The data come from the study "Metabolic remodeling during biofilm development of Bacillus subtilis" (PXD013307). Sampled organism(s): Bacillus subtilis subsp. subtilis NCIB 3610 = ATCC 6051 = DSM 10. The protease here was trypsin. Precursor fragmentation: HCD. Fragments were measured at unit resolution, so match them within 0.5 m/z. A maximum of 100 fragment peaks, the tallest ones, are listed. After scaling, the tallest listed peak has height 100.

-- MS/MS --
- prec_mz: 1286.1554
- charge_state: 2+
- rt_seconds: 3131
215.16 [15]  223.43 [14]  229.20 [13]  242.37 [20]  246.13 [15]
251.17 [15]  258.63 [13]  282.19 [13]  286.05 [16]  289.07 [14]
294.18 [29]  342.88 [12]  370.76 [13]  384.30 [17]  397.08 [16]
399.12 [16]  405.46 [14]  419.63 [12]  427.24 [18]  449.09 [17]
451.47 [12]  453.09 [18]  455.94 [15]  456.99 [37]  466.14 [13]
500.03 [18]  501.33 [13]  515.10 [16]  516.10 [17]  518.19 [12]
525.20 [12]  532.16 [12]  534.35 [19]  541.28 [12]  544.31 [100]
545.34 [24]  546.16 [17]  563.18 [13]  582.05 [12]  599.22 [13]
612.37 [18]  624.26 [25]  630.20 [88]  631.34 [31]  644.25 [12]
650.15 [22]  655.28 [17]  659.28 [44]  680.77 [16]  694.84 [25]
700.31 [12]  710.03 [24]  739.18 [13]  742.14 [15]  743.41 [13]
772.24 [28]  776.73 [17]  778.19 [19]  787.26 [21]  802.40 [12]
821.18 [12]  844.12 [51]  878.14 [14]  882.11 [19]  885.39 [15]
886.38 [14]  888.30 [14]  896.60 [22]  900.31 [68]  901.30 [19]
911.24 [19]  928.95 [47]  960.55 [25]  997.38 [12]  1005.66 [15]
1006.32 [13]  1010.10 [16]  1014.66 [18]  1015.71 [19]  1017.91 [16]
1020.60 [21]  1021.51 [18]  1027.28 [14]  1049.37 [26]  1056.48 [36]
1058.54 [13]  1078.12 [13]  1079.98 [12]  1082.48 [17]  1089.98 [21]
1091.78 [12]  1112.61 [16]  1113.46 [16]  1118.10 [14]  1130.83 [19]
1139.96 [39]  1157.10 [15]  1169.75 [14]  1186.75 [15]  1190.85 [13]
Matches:
  IKEAYDREPELDNLLLDSYFK (prob. 0.98)
PTMs: none
Elemental formula: C117H179N27O38
Monoisotopic mass: 2570.2904 Da
Error: +2.3 ppm
Matched intensity: 24%
Bond coverage: 8 of 20
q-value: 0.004
Organism: Bacillus subtilis
Neutral mass: 2570.296 Da
Order taken from the database: I1-K2, E3-D12, N13-L14, F20-K21
Fragment annotation:
mz,ion
242.37,b(2)
294.18,y(2)
456.99,y(3)
544.31,y(4)
545.34,y(4) M+1
659.28,y(5)
772.24,y(6)
844.12,b(14)^2
885.39,y(7)
900.31,b(15)^2
1112.61,y(9)
1139.96,b(19)^2